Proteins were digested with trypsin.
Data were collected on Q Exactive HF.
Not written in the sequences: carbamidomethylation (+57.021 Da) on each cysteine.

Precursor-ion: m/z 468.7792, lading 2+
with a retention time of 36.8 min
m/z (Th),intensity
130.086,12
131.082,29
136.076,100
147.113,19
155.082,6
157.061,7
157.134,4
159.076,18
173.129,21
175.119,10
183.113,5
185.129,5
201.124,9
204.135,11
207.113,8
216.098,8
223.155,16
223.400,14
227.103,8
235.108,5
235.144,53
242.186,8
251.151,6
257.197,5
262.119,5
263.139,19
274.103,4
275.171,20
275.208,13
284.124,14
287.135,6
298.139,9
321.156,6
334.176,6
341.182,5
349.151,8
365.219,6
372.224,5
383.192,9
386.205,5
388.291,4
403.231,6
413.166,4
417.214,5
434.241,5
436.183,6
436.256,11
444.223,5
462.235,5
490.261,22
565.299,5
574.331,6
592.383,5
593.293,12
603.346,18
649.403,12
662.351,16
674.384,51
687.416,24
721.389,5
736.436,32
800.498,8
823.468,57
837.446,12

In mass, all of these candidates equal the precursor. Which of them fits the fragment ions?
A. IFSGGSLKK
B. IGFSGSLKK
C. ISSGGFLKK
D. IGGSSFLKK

Answer: C

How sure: secure, 99%
Ions assigned: y1 at 147.113, y2 at 275.208, y3 at 388.291, y5 at 592.383, y6 at 649.403, y7 at 736.436, y8 at 823.468, b2 at 201.124, b7 at 662.351, y1-NH3 at 130.086, y2-H2O at 257.197, y8-H2O++ at 403.231, b2-H2O at 183.113, a2 at 173.129, internal GGF at 262.119, internal SGGF at 349.151
Probable co-eluting peptide: VYALSQAGK (2+, m/z 468.76): y2 at 204.135, b2 at 263.139, y3 at 275.171, b3 at 334.176, y5 at 490.261, y6 at 603.346, y7 at 674.384, y8 at 837.446